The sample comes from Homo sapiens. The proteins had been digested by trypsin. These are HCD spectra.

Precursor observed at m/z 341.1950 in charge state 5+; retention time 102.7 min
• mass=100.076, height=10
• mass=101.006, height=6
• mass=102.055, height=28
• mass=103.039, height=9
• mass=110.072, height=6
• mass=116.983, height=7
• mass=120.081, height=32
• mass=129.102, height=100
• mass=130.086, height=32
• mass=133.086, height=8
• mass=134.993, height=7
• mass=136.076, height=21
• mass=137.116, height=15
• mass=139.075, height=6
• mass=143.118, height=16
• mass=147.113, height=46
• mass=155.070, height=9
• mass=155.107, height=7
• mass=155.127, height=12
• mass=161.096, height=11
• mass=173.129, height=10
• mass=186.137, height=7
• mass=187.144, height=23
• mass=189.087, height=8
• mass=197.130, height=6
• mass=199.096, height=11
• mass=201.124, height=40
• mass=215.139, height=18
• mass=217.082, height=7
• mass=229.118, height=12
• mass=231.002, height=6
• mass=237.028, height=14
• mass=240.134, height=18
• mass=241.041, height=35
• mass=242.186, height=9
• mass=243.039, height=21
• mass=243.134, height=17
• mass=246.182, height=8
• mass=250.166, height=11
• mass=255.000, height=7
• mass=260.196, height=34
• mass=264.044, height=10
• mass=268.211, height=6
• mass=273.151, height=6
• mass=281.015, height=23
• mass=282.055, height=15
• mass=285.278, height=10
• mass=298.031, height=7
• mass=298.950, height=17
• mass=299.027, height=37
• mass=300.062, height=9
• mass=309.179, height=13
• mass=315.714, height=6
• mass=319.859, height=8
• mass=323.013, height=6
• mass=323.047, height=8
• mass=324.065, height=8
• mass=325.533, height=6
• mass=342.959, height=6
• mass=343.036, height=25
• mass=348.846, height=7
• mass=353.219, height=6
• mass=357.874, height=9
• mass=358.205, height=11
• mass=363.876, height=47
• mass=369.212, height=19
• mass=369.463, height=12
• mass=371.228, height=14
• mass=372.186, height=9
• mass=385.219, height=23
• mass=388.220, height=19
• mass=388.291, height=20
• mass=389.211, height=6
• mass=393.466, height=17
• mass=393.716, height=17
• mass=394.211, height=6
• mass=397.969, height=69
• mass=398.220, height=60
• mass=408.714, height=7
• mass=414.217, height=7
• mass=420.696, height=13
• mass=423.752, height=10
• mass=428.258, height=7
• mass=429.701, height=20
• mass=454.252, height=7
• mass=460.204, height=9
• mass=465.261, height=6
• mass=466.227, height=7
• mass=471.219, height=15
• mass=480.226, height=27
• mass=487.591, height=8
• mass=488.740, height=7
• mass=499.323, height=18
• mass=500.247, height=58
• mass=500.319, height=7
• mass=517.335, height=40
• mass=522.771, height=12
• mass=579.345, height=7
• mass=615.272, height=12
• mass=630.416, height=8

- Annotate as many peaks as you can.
  147.113 -> y1, 260.196 -> y2, 388.291 -> y3, 517.335 -> y4, 630.416 -> y5, 315.714 -> y5^2, 423.752 -> y7^2, 325.533 -> y8^3, 363.876 -> y9^3, 454.252 -> y11^3, 229.118 -> b2, 129.102 -> y1-18, 130.086 -> y1-17, 242.186 -> y2-18, 186.137 -> y3-17^2, 499.323 -> y4-18, 250.166 -> y4-18^2, 201.124 -> a2, 353.219 -> internal IEK-18, 371.228 -> internal IEK, 385.219 -> internal DLR, 460.204 -> internal DKDT, 500.247 -> internal DLRD, 102.055 -> immonium E

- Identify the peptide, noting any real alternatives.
  LDLRDDKDTIEKLK
Estimated confidence: 99%

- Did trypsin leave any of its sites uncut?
  It contains 3, located after R4, K7 and K12.

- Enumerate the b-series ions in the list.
  b2.